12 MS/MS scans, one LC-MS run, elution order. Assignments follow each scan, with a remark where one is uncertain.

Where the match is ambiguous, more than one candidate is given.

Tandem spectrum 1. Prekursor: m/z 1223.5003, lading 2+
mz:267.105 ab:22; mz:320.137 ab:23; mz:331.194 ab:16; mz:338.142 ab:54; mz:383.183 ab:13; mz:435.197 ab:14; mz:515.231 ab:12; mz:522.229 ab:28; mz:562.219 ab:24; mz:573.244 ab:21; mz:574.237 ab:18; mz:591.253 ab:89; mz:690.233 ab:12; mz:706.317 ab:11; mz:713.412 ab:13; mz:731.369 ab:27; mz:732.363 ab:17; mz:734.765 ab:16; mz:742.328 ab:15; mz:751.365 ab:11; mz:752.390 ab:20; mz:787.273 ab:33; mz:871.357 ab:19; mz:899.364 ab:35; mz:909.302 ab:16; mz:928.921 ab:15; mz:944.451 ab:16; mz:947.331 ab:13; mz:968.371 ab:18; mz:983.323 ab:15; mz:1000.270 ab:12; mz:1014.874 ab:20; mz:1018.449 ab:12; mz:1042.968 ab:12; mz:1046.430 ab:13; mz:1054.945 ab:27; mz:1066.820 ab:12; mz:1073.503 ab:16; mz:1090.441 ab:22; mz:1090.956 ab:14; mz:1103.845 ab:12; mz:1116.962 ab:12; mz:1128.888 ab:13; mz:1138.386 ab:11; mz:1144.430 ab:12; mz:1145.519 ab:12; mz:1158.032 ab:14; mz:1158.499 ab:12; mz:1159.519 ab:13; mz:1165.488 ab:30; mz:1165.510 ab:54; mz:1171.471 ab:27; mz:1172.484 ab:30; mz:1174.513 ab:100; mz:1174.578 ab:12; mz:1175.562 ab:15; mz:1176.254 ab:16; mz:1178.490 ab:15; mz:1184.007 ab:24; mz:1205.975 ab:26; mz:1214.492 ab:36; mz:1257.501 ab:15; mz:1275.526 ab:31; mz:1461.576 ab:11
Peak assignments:
267.105: b2
320.137: b3-H2O
331.194: y3
338.142: b3
435.197: b4
522.229: b5
591.253: b6-H3PO4
731.369: y7
899.364: b8
968.371: b9-H2O
1014.874: b19^2
1018.449: y10
1046.430: y20-NH3^2
1054.945: y20^2
1073.503: b11-H3PO4
1090.441: y21^2
1171.471: b11
1172.484: b11 iso1
1174.513: precursor-H3PO4^2
1178.490: y11
1214.492: precursor-H2O^2
1257.501: y12-H2O
1275.526: y12
Match: HEAPSS(+79.97)PISGQPC(+57.02)GDDQNASPSK, probability 0.90; else HEAPSSPIS(+79.97)GQPC(+57.02)GDDQNASPSK, probability 0.05
The peaks do not settle the modification site.
Mods: phosphorylation on S6 and carbamidomethylation on C13
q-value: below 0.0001

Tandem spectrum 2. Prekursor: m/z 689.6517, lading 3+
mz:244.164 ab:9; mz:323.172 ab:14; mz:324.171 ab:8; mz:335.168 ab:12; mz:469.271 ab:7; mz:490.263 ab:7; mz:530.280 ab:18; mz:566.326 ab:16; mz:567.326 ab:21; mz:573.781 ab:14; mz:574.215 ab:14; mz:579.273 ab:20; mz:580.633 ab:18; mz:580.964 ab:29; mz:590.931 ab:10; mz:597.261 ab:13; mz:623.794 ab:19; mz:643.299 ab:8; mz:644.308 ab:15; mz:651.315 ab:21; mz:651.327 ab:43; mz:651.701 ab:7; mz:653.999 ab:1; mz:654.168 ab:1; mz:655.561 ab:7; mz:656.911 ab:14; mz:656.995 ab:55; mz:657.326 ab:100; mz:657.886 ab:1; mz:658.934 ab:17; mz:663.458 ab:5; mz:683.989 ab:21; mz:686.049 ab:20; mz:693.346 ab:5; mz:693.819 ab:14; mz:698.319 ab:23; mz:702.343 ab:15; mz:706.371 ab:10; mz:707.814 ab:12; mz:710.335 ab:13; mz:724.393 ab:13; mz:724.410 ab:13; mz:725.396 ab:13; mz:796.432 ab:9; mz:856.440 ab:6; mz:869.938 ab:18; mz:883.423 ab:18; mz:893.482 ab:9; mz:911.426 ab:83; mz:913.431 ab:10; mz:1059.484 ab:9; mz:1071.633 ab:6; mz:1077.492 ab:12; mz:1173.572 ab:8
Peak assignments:
244.164: y2
323.172: int. PPQ
469.271: y4
566.326: y5
656.995: precursor-H3PO4^3
657.326: precursor-H3PO4^3 iso1
683.989: precursor-NH3^3
702.343: b15-H3PO4^2
706.371: y7-H2O
710.335: b6
724.393: y7
869.938: y18-H3PO4^2
883.423: a9
911.426: b9
1059.484: y10
1077.492: b11-H3PO4
Match: ETPRPEGGSPS(+79.97)PAGTPPQPK, probability 0.80; else ETPRPEGGSPSPAGT(+79.97)PPQPK, probability 0.05; else ETPRPEGGS(+79.97)PSPAGTPPQPK, probability 0.05
The peaks do not settle the modification site.

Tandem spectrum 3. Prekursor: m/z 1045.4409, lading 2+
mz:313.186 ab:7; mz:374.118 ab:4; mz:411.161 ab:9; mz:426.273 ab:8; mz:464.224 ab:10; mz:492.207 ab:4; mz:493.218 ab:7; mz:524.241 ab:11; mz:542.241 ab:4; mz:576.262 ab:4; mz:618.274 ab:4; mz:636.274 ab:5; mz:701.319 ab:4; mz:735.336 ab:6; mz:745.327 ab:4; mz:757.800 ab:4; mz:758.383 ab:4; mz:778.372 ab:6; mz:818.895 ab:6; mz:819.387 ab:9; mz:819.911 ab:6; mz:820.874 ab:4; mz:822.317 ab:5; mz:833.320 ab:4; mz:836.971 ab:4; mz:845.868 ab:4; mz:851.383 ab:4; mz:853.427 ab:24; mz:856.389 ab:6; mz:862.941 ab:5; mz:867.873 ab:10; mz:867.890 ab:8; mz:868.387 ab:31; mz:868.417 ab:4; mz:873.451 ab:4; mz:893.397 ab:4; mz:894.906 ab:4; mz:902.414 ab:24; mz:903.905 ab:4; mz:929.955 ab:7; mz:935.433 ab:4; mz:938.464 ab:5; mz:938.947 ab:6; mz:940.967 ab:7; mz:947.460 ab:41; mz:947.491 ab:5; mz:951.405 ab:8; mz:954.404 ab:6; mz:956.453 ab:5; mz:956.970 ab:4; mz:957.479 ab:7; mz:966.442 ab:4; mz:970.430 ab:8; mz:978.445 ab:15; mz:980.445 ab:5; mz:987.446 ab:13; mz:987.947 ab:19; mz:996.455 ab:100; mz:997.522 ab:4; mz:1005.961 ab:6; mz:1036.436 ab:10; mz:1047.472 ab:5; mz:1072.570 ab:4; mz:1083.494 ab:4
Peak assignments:
313.186: y3-H3PO4
411.161: y3
426.273: y4-H3PO4
524.241: y4
636.274: b7-H3PO4
735.336: b8-H3PO4
819.387: y16^2
833.320: b8
856.389: y8
902.414: y18-H3PO4^2
951.405: y18^2
970.430: y9
996.455: precursor-H3PO4^2
1036.436: precursor-H2O^2
1072.570: y11-H3PO4
1083.494: y10
Match: STPS(+79.97)HGSVSSLNSTGSLS(+79.97)PK, probability 0.60; else STPSHGS(+79.97)VSSLNSTGSLS(+79.97)PK, probability 0.30
The peaks do not settle the modification site.

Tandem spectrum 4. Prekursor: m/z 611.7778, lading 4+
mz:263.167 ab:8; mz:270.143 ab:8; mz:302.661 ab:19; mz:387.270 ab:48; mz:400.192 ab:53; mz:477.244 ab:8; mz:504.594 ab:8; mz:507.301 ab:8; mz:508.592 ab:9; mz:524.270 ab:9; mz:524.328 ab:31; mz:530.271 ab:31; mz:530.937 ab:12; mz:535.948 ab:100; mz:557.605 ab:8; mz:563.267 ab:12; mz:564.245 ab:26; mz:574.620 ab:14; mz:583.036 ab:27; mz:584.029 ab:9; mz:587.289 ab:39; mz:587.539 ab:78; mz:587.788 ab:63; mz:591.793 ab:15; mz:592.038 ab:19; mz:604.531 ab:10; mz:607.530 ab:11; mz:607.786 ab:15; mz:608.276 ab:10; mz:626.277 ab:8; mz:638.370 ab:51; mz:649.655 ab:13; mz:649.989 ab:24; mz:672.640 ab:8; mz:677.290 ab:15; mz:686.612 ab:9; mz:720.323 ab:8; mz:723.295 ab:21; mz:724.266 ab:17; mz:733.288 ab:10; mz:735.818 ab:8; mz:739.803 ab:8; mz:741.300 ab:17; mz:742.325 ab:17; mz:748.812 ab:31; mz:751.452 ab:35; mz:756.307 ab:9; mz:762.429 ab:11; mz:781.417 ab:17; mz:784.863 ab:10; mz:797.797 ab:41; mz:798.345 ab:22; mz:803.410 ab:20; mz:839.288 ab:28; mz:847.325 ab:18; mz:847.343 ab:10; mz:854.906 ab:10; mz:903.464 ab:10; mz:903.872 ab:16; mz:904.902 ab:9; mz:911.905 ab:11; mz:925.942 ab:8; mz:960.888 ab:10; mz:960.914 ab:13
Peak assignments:
387.270: y3
400.192: b4-H3PO4
507.301: y4-NH3
524.328: y4
535.948: y13^3
587.289: precursor-H3PO4^4
587.539: precursor-H3PO4^4 iso1
587.788: precursor-H3PO4^4 iso2
607.530: precursor-NH3^4
607.786: precursor-NH3^4 iso1
626.277: b6-H3PO4
638.370: y5
649.655: y16^3
649.989: y16^3 iso1
686.612: b17^3
724.266: b6
733.288: b12^2
748.812: b13-H3PO4^2
751.452: y6
756.307: int. PERDEE
797.797: b13^2
798.345: b14-H3PO4^2
803.410: y13^2
839.288: b7
847.343: b14^2
854.906: b15-H3PO4^2
903.872: b15^2
911.905: b16-H3PO4^2
960.914: b16^2
Match: RSSS(+79.97)PEDPERDEEVLNHVLR, probability 0.55; else RSS(+79.97)SPEDPERDEEVLNHVLR, probability 0.15; else RS(+79.97)SSPEDPERDEEVLNHVLR, probability 0.15
The peaks do not settle the modification site.

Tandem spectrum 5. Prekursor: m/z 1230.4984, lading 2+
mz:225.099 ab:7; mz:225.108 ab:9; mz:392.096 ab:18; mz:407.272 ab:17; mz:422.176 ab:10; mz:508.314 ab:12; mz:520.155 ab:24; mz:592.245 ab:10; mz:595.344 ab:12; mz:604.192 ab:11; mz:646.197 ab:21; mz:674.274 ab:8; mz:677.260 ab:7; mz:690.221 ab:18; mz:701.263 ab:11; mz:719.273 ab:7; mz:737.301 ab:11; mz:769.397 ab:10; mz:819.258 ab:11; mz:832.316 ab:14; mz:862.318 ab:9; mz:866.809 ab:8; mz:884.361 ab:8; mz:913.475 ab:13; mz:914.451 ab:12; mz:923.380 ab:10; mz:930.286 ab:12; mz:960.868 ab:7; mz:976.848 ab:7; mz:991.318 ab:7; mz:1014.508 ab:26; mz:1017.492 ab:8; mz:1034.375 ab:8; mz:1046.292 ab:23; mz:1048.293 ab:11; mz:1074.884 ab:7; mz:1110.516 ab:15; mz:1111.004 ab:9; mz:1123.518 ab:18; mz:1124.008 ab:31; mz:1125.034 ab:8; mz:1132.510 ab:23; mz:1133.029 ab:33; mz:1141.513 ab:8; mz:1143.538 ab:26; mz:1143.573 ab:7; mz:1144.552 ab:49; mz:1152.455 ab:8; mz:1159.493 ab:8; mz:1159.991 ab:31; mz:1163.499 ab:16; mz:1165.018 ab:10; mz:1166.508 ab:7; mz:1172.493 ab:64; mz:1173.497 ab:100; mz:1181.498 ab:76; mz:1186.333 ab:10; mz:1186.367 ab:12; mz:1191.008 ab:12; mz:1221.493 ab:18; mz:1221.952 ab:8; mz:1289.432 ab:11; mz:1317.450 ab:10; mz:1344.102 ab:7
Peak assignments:
225.099: b2
392.096: b3
407.272: y3
422.176: b4-H3PO4
508.314: y4
520.155: b4
595.344: y5
690.221: b6-H3PO4
769.397: y7
819.258: b7-H3PO4
913.475: y9
976.848: b18^2
1014.508: y10
1046.292: b8
1143.538: y11
1181.498: precursor-H3PO4^2
1186.333: b10-H2O
1221.493: precursor-H2O^2
1317.450: b11
Match: HSS(+79.97)QTS(+79.97)EESAIETGSSSSTFIK, probability 0.70; else HS(+79.97)SQTS(+79.97)EESAIETGSSSSTFIK, probability 0.10; else HSS(+79.97)QT(+79.97)SEESAIETGSSSSTFIK, probability 0.10
The peaks do not settle the modification site.

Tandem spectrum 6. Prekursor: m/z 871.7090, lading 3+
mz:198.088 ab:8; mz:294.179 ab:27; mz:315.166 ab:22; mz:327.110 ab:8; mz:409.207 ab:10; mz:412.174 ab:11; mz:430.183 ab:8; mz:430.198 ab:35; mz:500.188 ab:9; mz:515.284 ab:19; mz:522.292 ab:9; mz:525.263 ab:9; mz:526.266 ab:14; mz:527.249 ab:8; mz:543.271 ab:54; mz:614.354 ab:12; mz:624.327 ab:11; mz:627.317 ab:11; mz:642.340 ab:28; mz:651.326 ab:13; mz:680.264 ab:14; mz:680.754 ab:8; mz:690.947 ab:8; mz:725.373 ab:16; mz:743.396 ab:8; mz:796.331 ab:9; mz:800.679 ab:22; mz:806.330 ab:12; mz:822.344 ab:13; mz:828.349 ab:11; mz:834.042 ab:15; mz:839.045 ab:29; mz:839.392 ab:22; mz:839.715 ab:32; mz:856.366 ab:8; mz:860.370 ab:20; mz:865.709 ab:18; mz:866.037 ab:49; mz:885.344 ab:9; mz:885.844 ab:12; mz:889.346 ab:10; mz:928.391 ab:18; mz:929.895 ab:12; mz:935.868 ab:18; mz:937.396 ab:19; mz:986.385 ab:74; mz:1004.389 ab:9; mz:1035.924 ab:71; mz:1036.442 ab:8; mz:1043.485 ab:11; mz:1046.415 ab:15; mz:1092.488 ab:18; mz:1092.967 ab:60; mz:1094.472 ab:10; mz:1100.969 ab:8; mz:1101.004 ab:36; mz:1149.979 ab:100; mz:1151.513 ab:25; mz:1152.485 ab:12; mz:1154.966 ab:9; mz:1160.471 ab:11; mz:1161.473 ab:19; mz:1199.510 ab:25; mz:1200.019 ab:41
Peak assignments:
198.088: b2-H2O
294.179: y2
315.166: b3
409.207: y3
430.198: b4
500.188: int. TTC(+57.02)H
515.284: a5
522.292: y4
525.263: b5-H2O
543.271: b5
624.327: b6-H2O
642.340: b6
651.326: y5
680.264: y11^2
725.373: b7-H2O
743.396: b7
796.331: y13-H2O^2
839.045: precursor-H3PO4^3
865.709: precursor-H2O^3
866.037: precursor-NH3^3
885.344: y14^2
885.844: y14^2 iso1
935.868: y15^2
937.396: y16-H3PO4^2
986.385: y16^2
1035.924: y17^2
1043.485: y18-H3PO4^2
1046.415: b18^2
1092.488: y18^2
1101.004: y19-H3PO4^2
1149.979: y19^2
1160.471: b20^2
1199.510: y20^2
1200.019: y20^2 iso1
Match: NTVDLVTTC(+57.02)HIHS(+79.97)SSDDEIDFK, probability 0.45; else NTVDLVTTC(+57.02)HIHSS(+79.97)SDDEIDFK, probability 0.35; else NTVDLVTTC(+57.02)HIHSSS(+79.97)DDEIDFK, probability 0.15
The peaks do not settle the modification site.

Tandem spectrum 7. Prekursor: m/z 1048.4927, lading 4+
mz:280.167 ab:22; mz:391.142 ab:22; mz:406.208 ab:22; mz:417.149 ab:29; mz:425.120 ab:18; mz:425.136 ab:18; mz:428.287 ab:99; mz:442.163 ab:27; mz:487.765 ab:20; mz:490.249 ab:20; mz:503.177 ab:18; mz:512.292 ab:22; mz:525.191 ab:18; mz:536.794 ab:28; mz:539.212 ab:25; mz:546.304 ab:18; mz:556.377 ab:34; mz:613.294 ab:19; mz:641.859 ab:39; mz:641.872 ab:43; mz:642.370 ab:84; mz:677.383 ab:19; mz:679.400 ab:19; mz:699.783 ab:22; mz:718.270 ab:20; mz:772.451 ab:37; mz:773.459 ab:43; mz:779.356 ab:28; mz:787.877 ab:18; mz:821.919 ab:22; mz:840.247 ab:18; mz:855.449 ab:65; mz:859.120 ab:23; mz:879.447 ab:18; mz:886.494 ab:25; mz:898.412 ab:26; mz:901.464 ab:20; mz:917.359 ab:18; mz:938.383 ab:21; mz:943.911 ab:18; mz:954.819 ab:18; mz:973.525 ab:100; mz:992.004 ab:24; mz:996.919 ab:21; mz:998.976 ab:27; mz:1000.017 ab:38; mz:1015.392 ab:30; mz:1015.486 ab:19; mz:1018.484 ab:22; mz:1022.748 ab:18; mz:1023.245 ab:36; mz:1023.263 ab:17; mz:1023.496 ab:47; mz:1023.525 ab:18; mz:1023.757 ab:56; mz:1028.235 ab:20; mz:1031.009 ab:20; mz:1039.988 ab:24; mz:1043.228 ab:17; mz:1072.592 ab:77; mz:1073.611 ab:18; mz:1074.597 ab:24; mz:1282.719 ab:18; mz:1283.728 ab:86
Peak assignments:
391.142: b4
428.287: y4
536.794: y10^2
556.377: y5
641.872: y12^2
677.383: y13^2
772.451: y7
886.494: y8
901.464: y25^3
973.525: y9
1072.592: y10
1282.719: y12
Match: SSDTSSTS(+79.97)PLNSSASQEELHQDEGLVAAPIVSNSEKPIAK, probability 0.50; else SSDTSS(+79.97)TSPLNSSASQEELHQDEGLVAAPIVSNSEKPIAK, probability 0.10; else SSDTS(+79.97)STSPLNSSASQEELHQDEGLVAAPIVSNSEKPIAK, probability 0.05; else SSDTSSTSPLNS(+79.97)SASQEELHQDEGLVAAPIVSNSEKPIAK, probability 0.05; else something else, probability 0.30
The peaks do not settle the modification site.

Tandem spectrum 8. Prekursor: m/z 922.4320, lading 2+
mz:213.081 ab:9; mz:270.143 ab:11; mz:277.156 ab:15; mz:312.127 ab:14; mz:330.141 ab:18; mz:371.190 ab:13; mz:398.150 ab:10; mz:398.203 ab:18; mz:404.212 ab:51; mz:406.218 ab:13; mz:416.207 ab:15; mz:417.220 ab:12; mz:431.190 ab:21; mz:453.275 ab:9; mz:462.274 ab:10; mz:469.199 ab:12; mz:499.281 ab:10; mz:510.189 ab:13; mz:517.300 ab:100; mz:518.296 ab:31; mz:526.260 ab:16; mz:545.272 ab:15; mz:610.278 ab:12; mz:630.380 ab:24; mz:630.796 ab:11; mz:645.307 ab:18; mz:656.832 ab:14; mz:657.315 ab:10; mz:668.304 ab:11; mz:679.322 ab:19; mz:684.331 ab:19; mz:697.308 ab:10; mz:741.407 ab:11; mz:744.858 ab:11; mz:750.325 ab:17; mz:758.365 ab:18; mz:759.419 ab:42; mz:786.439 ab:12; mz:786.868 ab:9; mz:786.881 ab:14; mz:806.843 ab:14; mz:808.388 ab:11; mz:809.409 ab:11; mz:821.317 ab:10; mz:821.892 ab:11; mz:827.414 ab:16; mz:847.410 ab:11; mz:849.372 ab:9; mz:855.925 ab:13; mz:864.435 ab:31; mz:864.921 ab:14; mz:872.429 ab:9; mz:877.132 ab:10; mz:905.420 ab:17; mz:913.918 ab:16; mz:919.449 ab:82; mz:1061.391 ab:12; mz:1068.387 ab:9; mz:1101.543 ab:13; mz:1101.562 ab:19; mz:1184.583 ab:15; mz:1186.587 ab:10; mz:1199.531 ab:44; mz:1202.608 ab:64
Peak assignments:
312.127: int. NSQ-H2O
330.141: int. NSQ
371.190: int. LQE
398.203: b4-H2O
404.212: y3
416.207: b4
499.281: y4-H2O
517.300: y4
526.260: b5-H2O
630.380: y5
645.307: b6
741.407: y6-H2O
759.419: y6
806.843: y13-NH3^2
827.414: b8-H3PO4
913.918: precursor-NH3^2
919.449: y7
1068.387: b9-NH3
1101.562: y9-H3PO4
1199.531: y9
1202.608: y10-H3PO4
Match: LTNSQTS(+79.97)LC(+57.02)EILQEK, probability 0.98
Mods: phosphorylation on S7 and carbamidomethylation on C9
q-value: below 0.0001

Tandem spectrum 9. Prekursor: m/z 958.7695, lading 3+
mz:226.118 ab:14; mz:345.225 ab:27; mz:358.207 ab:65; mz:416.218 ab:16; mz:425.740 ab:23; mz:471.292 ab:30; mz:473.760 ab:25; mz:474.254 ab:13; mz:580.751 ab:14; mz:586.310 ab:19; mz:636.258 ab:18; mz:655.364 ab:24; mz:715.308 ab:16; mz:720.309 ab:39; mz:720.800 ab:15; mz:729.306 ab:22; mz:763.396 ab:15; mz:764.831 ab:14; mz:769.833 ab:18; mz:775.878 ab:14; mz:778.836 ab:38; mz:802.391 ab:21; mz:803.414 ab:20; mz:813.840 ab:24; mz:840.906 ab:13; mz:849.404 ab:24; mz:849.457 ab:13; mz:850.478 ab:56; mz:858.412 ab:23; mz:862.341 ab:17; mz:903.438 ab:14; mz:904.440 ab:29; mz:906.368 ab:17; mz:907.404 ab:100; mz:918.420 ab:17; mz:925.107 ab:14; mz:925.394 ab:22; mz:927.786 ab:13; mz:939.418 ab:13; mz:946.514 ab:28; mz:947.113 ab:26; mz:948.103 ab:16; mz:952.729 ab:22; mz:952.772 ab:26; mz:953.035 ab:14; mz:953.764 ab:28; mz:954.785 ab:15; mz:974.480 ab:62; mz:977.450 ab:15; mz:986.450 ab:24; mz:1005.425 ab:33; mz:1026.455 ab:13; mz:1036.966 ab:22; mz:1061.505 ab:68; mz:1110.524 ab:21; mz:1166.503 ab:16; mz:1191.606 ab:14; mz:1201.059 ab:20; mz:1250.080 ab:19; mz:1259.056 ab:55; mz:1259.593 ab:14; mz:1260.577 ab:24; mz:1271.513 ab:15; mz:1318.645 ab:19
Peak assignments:
358.207: y3
471.292: y4
586.310: y5
636.258: b11^2
720.309: b13-H2O^2
720.800: b13-NH3^2
729.306: b13^2
769.833: b14-H2O^2
778.836: b14^2
802.391: y7
813.840: b15-NH3^2
858.412: b17-H3PO4^2
903.438: y8
906.368: b8-H3PO4
907.404: b17^2
952.772: precursor-H2O^3
974.480: y9
977.450: b19-H2O^2
986.450: b19^2
1036.966: b20^2
1061.505: y10
1259.056: b24^2
1271.513: b11
1318.645: y13
Match: EVSS(+79.97)RPST(+79.97)PGLSVVSGISATSEDIPNK, probability 0.20; else EVSSRPS(+79.97)T(+79.97)PGLSVVSGISATSEDIPNK, probability 0.15; else EVS(+79.97)SRPST(+79.97)PGLSVVSGISATSEDIPNK, probability 0.15; else EVSS(+79.97)RPS(+79.97)TPGLSVVSGISATSEDIPNK, probability 0.15; else something else, probability 0.35
The peaks do not settle the modification site.

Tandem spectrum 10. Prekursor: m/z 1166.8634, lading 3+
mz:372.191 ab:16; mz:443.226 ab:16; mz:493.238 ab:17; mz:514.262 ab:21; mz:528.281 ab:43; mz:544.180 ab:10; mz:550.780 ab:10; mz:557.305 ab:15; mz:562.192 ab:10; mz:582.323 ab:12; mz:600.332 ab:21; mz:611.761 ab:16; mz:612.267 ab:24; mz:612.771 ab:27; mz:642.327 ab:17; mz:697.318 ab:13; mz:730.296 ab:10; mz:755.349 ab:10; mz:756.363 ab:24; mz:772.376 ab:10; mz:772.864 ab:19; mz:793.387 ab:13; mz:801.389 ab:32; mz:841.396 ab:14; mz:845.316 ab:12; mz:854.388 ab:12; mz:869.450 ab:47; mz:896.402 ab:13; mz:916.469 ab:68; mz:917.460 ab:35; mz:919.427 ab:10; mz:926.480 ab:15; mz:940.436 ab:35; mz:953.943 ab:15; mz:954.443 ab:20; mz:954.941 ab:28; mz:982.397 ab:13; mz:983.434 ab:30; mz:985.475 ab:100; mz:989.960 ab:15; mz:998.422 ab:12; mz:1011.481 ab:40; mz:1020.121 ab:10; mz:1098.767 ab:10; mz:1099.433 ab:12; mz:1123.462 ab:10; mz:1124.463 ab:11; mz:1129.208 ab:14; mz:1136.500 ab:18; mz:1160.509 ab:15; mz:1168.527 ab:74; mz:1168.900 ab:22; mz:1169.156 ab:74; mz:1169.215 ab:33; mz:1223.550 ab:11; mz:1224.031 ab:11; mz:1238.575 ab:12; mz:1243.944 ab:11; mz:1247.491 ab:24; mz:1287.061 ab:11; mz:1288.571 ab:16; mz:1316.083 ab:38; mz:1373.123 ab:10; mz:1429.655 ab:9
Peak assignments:
372.191: b3
443.226: b4
493.238: y9^2
514.262: b5
557.305: y5
642.327: b6
756.363: b7
772.376: y15^2
801.389: y7
869.450: b8
926.480: b9
983.434: y19^2
985.475: y9
1287.061: y26^2
1429.655: y14-NH3
Match: (-17.03)-QFIAAQNLGPASGHGTPASS(+79.97)PSSSSLPSPM(+15.99)SPTPR, probability 0.40; else (-17.03)-QFIAAQNLGPASGHGTPAS(+79.97)SPSSSSLPSPM(+15.99)SPTPR, probability 0.15; else (-17.03)-QFIAAQNLGPASGHGT(+79.97)PASSPSSSSLPSPM(+15.99)SPTPR, probability 0.10; else (-17.03)-QFIAAQNLGPAS(+79.97)GHGTPASSPSSSSLPSPM(+15.99)SPTPR, probability 0.05; else something else, probability 0.30
The peaks do not settle the modification site.

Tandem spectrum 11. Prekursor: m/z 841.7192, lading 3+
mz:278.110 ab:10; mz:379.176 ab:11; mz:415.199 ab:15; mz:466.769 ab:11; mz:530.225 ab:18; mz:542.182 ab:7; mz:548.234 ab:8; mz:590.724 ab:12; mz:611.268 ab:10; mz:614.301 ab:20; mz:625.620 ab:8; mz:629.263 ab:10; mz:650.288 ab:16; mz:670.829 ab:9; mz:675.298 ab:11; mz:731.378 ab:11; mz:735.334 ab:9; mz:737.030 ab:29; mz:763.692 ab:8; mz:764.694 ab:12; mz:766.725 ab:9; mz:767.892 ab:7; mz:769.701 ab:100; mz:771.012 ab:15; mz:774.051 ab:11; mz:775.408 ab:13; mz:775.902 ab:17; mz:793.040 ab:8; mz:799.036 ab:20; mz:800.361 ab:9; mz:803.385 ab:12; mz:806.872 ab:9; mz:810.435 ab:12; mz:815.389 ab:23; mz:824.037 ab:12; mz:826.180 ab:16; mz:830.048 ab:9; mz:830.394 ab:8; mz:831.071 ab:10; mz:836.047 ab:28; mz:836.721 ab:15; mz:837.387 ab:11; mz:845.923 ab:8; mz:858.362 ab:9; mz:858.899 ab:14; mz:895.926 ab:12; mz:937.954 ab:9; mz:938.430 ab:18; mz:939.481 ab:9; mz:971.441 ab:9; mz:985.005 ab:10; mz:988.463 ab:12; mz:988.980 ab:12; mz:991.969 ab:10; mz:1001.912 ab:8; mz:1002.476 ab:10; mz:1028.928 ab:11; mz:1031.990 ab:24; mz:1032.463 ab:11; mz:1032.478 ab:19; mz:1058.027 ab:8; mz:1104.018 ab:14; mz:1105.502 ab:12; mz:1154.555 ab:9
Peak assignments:
530.225: b5-H2O
548.234: b5
806.872: y14-NH3^2
815.389: y14^2
836.047: precursor-NH3^3
858.899: y15^2
937.954: y17^2
939.481: y18-H3PO4^2
988.463: y18^2
1031.990: y19^2
1105.502: y20^2
Match: ESPFSTSASPLLSGS(+79.97)QHFDVPPR, probability 0.35; else ESPFSTSASPLLS(+79.97)GSQHFDVPPR, probability 0.25; else ESPFSTSAS(+79.97)PLLSGSQHFDVPPR, probability 0.25
The peaks do not settle the modification site.

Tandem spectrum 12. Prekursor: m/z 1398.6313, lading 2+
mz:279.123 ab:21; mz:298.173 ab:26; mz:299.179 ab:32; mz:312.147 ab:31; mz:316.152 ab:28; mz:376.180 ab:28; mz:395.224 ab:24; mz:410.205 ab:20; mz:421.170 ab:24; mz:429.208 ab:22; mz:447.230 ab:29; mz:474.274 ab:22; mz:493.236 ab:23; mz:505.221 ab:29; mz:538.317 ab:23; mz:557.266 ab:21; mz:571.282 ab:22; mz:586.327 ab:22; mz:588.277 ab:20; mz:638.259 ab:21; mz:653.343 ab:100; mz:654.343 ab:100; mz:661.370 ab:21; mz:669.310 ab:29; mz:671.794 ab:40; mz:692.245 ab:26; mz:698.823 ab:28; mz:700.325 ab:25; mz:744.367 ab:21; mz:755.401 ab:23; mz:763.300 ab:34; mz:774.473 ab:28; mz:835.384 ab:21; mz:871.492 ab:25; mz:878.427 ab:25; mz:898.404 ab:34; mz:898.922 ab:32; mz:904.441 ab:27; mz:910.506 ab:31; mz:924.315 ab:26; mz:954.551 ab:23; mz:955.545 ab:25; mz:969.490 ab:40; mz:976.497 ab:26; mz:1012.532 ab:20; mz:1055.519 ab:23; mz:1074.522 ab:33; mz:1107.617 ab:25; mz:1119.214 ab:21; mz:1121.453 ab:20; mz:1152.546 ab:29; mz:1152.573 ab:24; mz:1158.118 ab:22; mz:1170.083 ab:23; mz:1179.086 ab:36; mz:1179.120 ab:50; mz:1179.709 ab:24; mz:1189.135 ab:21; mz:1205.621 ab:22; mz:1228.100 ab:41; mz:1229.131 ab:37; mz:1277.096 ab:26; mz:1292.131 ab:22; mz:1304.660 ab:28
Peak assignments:
421.170: b4-H2O
653.343: y5
904.441: b9
1055.519: y9
1152.573: y10
1179.086: y22-H3PO4^2
1292.131: y24-H3PO4^2
Match: DEPPPLSPAPLT(+79.97)PAT(+79.97)PSSLDPFFSR, probability 0.85; else something else, probability 0.15
Mods: phosphorylation on T12 and phosphorylation on T15
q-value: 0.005

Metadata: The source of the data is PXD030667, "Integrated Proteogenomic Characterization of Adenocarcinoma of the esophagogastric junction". Species of origin: Homo sapiens. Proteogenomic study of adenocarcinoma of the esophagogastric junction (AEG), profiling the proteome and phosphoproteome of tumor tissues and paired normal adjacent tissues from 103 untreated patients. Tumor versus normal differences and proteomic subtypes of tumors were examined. For digestion, trypsin was used. Acquisition instrument: autoflex.